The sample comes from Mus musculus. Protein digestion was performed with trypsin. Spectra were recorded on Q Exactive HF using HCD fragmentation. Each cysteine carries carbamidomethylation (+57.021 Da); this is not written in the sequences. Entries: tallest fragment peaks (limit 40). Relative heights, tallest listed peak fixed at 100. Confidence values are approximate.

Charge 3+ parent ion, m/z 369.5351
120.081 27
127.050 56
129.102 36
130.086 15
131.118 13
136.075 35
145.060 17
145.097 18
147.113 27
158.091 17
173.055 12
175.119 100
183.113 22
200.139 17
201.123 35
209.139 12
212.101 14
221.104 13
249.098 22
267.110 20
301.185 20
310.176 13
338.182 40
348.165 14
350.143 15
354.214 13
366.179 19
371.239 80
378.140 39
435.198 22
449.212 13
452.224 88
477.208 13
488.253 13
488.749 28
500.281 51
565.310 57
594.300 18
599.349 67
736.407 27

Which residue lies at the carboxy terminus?
Arginine (R)

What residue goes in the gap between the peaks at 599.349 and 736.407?
That is a gap of 137.058, so it matches histidine (H) (residue mass 137.059).

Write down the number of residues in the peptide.
9 residues long.

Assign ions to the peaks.
m/z 175.119: y1
m/z 371.239: y3
m/z 500.281: y4
m/z 599.349: y5
m/z 736.407: y6
m/z 158.091: y1-NH3
m/z 354.214: y3-NH3
m/z 488.253: y8-H2O²⁺
m/z 488.749: y8-NH3²⁺
m/z 348.165: int(EHV-H2O)
m/z 366.179: int(EHV)

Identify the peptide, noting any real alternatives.
LQEHVEPVR
Assignment confidence: 99%

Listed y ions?
y1, y3, y4, y5 and y6.